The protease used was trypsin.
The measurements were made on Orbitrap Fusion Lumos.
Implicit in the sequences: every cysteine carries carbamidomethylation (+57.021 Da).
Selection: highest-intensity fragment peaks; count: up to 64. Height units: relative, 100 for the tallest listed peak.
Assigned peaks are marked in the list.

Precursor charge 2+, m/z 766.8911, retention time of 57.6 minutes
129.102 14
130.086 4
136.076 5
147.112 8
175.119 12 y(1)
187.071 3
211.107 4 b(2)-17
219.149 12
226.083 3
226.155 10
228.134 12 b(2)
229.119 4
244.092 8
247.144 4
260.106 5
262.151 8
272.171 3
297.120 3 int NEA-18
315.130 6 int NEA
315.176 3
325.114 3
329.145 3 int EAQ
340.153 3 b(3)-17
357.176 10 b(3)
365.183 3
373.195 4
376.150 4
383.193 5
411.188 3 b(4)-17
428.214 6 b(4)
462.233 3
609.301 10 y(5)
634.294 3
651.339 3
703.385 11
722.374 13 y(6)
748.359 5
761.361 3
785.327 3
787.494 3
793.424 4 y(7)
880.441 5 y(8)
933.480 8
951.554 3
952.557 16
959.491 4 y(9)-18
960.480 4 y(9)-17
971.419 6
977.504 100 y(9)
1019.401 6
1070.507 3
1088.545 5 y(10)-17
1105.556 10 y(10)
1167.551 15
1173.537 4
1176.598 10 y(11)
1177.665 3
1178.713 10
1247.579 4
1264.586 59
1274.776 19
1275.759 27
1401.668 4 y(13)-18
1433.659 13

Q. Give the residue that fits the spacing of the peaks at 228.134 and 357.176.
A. Gap: 129.042 | Match: glutamate (E) | Residue mass: 129.043

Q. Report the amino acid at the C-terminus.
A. That is arginine (R).

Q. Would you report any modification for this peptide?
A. Nope.

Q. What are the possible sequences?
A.
1) LNEAQPSAITTTMR - 99%

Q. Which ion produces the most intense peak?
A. m/z 977.504, ion y(9), the last 9 residues (PSAITTTMR), charge 1+.